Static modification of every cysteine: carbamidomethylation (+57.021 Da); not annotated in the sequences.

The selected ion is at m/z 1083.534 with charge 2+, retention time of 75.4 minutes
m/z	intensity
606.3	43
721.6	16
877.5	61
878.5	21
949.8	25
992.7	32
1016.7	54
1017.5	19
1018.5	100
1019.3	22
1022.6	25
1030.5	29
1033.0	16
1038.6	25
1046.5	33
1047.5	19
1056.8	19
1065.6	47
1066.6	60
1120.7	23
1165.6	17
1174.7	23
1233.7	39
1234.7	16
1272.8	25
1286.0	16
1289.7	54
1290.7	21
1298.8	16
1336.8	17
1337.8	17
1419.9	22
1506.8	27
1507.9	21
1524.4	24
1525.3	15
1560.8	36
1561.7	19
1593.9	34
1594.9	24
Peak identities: 606.3: y5+ | 721.6: y6+ | 877.5: y8+ | 992.7: y9+ | 1120.7: y10+ | 1233.7: y11+ | 1419.9: y12+ | 1506.8: y13+ | 1593.9: y14+ | 1046.5: b9+ | 1174.7: b10+ | 1289.7: b11+ | 1560.8: b14+ | 1272.8: b11-NH3+ | 878.5: y8+ M+1 | 1047.5: b9+ M+1 | 1234.7: y11+ M+1 | 1290.7: b11+ M+1 | 1507.9: y13+ M+1 | 1561.7: b14+ M+1 | 1594.9: y14+ M+1
Top hit: MKEALSSWLQDGVDGFQVR [near certain, 99%]
Monoisotopic mass: 2165.0575 Da
Explained intensity: 52%
Bond coverage: 9 of 18
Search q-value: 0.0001
Source protein: Amino acid transporter heavy chain SLC3A2 (Slc3a2, Q794F9)
Protein positions: 224-242
Protein's organism: Rattus norvegicus
Observed mass: 2165.053 Da
Order taken from the database: M1-L5, G12-V13, G15-R19

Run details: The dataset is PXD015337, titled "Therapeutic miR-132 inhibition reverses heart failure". The sample material stems from Rattus norvegicus. Digestion protease: trypsin. Instrument of acquisition: Orbitrap Fusion Lumos. Low-resolution MS/MS; allow 0.5 m/z on fragment masses.